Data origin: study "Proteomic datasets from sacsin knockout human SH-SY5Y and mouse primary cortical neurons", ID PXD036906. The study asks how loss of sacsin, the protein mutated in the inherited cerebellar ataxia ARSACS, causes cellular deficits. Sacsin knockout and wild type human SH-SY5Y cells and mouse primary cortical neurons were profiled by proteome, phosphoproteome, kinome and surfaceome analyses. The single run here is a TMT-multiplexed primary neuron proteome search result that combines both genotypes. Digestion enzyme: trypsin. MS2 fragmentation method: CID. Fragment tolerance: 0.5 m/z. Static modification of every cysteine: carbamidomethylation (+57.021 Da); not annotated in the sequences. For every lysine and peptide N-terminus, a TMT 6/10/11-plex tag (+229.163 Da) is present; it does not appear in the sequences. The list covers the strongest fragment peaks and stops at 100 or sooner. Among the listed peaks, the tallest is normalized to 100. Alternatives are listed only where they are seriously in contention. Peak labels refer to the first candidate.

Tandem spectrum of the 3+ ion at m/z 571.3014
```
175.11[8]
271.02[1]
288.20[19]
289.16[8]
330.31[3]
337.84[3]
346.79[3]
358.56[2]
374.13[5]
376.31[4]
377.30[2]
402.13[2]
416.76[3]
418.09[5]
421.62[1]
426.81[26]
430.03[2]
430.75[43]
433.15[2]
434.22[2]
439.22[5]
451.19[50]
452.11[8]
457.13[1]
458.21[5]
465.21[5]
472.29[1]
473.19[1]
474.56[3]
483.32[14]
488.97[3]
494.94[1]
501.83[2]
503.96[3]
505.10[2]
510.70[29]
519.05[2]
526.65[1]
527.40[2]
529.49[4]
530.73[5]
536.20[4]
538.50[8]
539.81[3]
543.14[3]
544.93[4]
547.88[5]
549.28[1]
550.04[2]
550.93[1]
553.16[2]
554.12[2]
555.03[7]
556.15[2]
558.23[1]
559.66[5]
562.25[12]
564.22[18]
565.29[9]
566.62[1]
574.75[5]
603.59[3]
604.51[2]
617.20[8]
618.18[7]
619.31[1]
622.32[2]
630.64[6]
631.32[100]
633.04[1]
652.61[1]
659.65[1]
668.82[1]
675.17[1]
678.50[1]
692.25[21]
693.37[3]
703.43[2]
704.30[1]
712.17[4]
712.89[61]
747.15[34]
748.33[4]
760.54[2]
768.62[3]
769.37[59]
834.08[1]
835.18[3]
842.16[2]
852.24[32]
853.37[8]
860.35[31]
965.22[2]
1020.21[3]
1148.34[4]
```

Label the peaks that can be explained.
175.11: y1 | 288.20: y2 | 426.81: y6^2+ | 430.75: b6^2+ | 433.15: y3-H2O | 451.19: y3 | 452.11: y3 13C | 483.32: y7^2+ | 510.70: b7^2+ | 547.88: y8^2+ | 564.22: y4 | 574.75: b8^2+ | 631.32: b9^2+ | 692.25: y5 | 693.37: y5 13C | 712.89: b10^2+ | 747.15: b5 | 748.33: b5 13C | 769.37: b11^2+ | 852.24: y6 | 853.37: y6 13C | 860.35: b6 | 1148.34: b8

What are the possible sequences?
1. GTTEEICQIYLR, very high

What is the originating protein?
Eukaryotic translation initiation factor 3 subunit C (Eif3c, Q8R1B4), residues 492 to 503.

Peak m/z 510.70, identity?
m/z 510.70 corresponds to b7^2+, i.e. the first 7 residues (GTTEEIC), charge 2+.

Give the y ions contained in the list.
y1, y2, y3, y4, y5, y6, y7 and y8.